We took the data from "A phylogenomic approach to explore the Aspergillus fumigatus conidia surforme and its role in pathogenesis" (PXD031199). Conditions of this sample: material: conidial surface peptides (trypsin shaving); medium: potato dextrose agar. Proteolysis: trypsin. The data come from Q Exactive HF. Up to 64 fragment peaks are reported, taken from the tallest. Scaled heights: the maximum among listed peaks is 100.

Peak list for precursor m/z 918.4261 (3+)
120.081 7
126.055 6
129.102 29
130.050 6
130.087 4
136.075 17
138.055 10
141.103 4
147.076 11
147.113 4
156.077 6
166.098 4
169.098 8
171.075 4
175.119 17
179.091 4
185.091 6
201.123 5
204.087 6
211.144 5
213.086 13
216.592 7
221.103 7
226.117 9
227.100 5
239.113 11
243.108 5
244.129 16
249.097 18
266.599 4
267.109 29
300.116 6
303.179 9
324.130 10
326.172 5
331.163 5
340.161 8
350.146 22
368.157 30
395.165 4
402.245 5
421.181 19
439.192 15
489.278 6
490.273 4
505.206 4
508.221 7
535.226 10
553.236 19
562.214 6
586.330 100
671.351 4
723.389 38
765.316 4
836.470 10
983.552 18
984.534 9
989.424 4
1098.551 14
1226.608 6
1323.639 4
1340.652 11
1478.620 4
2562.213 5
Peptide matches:
  [+42.0106]-SHTANPDSFDNGKNQDFIHPSVQR [0.99]
Modifications: acetylation on the N-terminus
Theoretical neutral mass: 2752.2590 Da
Backbone bonds with an ion: 17 of 23
Source protein: Uncharacterized protein (NFIA_008420, A1D172)
Residues: 2-25
Precursor neutral mass: 2752.256 Da
Explained peaks:
175.119  y1
303.179  y2
402.245  y3
489.278  y4
586.330  y5
723.389  y6
836.470  y7
983.552  y8
1098.551  y9
1226.608  y10
1340.652  y11
130.050  b1
267.109  b2
368.157  b3
439.192  b4
553.236  b5
765.316  b7
1323.639  y11-17
249.097  b2-18
350.146  b3-18
421.181  b4-18
535.226  b5-18
239.113  a2
340.161  a3
185.091  internal PS
213.086  internal PD
243.108  internal NQ
505.206  internal NQDF
562.214  internal PDSFD
120.081  imm. F